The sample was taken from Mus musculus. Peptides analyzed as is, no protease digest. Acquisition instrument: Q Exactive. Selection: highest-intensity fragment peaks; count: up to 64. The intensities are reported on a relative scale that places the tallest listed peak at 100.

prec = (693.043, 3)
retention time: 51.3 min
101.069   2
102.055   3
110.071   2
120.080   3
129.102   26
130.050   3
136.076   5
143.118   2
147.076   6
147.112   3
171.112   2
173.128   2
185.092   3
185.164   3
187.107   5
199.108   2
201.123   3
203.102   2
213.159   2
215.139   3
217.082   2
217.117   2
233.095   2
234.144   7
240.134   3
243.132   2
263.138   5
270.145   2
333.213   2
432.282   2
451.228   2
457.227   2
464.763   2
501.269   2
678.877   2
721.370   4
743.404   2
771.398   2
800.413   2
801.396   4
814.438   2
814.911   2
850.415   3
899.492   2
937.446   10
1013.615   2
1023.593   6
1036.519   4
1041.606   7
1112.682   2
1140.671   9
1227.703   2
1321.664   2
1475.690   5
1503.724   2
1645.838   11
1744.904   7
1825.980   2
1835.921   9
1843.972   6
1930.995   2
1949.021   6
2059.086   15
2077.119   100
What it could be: {"KIETRDGKLVSESSDVVSK": "99%"}
Elemental formula: C87H153N25O33
Protein: Keratin, type II cytoskeletal 8 (Krt8, P11679)
Organism: Mus musculus
Residues the ladder does not order: E3-D6, G7-K8, S13-D15
Assigned peaks:
mz,ion
2077.119,parent
129.102,y1-H2O
1645.838,b15
937.446,y9
1835.921,y17
1140.671,b10
1744.904,b16
1041.606,b9
234.144,y2
1949.021,y18
1023.593,b9-H2O
1843.972,b17
1036.519,y10
721.370,y7
102.055,immonium E
850.415,y8
147.112,y1
1930.995,b18
1112.682,a10
333.213,y3
1227.703,b11
217.117,y2-NH3
743.404,b6
432.282,y4
1013.615,a9
464.763,b8²⁺
814.911,b15-NH3²⁺
678.877,b12²⁺
1825.980,b17-H2O